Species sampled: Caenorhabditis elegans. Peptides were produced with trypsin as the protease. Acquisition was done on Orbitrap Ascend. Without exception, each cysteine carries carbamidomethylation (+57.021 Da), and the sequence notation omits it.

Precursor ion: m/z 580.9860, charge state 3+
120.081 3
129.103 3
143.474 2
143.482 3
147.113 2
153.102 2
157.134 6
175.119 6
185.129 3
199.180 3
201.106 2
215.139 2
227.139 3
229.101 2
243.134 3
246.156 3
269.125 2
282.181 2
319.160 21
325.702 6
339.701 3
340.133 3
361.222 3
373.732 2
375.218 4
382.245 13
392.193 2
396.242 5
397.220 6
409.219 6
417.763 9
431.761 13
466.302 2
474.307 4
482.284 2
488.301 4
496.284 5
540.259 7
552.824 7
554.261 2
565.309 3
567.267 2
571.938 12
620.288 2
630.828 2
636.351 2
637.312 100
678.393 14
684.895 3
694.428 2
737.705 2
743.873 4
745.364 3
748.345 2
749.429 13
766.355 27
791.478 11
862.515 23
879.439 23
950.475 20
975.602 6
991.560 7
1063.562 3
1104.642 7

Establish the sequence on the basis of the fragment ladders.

The neutral mass calculated from the precursor m/z 580.9860 and charge 3+ is 1739.936 Da.

y series | from C-terminus | start H2O + H+ (19.018):
y1 175.119: +156.101 = R
y2 246.156: +71.037 = A
y3 409.219: +163.063 = Y
y4 540.259: +131.040 = M
y5 637.312: +97.053 = P
y6 766.355: +129.043 = E
y7 879.439: +113.084 = L/I
y8 950.475: +71.036 = A
y9 1063.562: +113.087 = L/I
Spacing between the final y ion and MH+: 677.38 = an unresolved gap

b series, N-terminal residue first, counted from a proton (1.007):
b? 269.125: +268.118 = a gap that could be H + M
b? 397.220: +128.095 = K
b? 565.309: +168.089 = a gap that could be A + P
b? 678.393: +113.084 = L/I
b? 791.478: +113.085 = L/I
b? 862.515: +71.037 = A
b? 975.602: +113.087 = L/I
b? 1104.642: +129.040 = E

So far the sequence reads {268.118}K{168.089}LLALEPMYAR, with masses in place of the unread parts. Mass does not tell L from I, so L stands for either.

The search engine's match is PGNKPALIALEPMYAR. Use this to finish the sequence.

- PGN: calculated 268.117, observed 268.118
- PA: calculated 168.090, observed 168.089
The peptide's calculated mass is 1739.939 Da.

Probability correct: 99%
Annotated peaks: y1 at 175.119, y2 at 246.156, y3 at 409.219, y4 at 540.259, y5 at 637.312, y5++ at 319.160, y6 at 766.355, y7 at 879.439, y8 at 950.475, y9 at 1063.562, b3 at 269.125, b4 at 397.220, b6 at 565.309, b7 at 678.393, b7++ at 339.701, b8 at 791.478, b8++ at 396.242, b9 at 862.515, b9++ at 431.761, b10 at 975.602, b10++ at 488.301, b11 at 1104.642, b11++ at 552.824, y3-NH3 at 392.193, y5-NH3 at 620.288, y6-H2O at 748.345, int AL-CO at 157.134, int AL at 185.129, int PM-CO at 201.106, int LE-CO at 215.139, int PM at 229.101, int LE at 243.134, int PAL at 282.181, int PALIA at 466.302